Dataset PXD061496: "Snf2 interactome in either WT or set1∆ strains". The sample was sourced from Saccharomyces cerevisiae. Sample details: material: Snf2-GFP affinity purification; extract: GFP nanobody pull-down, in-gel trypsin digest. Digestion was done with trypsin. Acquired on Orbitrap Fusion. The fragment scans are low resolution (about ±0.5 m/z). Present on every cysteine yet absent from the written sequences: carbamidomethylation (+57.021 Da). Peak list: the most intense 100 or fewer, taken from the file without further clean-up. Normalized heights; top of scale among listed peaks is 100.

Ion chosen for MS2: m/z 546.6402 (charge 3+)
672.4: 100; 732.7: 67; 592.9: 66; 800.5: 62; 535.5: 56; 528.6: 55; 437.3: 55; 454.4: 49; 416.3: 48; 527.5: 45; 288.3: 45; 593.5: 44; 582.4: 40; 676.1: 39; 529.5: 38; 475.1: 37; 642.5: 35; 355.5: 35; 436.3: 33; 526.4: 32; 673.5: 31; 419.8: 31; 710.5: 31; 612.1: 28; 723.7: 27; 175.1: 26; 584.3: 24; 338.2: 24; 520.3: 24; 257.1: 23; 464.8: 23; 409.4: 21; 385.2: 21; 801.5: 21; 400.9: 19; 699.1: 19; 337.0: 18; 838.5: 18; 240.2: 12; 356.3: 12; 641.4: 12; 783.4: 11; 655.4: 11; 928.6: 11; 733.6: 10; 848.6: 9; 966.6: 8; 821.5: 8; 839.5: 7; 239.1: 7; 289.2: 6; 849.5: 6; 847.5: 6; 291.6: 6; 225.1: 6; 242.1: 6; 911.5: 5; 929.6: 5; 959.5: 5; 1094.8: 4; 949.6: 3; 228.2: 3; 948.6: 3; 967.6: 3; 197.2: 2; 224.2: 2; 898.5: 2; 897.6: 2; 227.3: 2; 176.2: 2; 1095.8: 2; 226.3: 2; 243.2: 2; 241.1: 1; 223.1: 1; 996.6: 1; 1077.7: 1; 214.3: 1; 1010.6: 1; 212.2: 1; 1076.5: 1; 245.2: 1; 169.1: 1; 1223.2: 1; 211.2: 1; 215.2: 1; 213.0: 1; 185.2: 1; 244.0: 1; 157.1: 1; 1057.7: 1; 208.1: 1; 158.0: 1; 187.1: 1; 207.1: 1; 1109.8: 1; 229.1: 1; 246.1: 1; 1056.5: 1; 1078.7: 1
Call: QLLVQQQQQQQLR
P(correct): 99%
Molecular formula: C69H120N24O22
Theoretical neutral mass: 1636.9009 Da
Mass error: -1.3 ppm
Matched intensity: 72%
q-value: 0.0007
Organism: Saccharomyces cerevisiae
Order not fixed by the main ion series: Q1-L2
Assignments: y5 at 672.4; b12++ at 732.7; y9++ at 592.9; y6 at 800.5; y8++ at 528.6; b4-NH3 at 437.3; b4 at 454.4; y3 at 416.3; y2 at 288.3; b5 at 582.4; b11++ at 676.1; b8-H2O++ at 475.1; y10++ at 642.5; b4-H2O at 436.3; y4-H2O at 526.4; y5 isotope at 673.5; b7++ at 419.8; b6 at 710.5; b10++ at 612.1; b12-H2O++ at 723.7; y1 at 175.1; b3-NH3 at 338.2; y7++ at 464.8; y6 isotope at 801.5; y6++ at 400.9; y11++ at 699.1; y5++ at 337.0; b7 at 838.5; y6-NH3 at 783.4; y5-NH3 at 655.4; y7 at 928.6; b8 at 966.6; b7-NH3 at 821.5; b7 isotope at 839.5; b2-NH3 at 225.1; b2 at 242.1; y7-NH3 at 911.5; y7 isotope at 929.6; b9 at 1094.8; b8-NH3 at 949.6; b8-H2O at 948.6; b8 isotope at 967.6; b2-H2O at 224.2; b9 isotope at 1095.8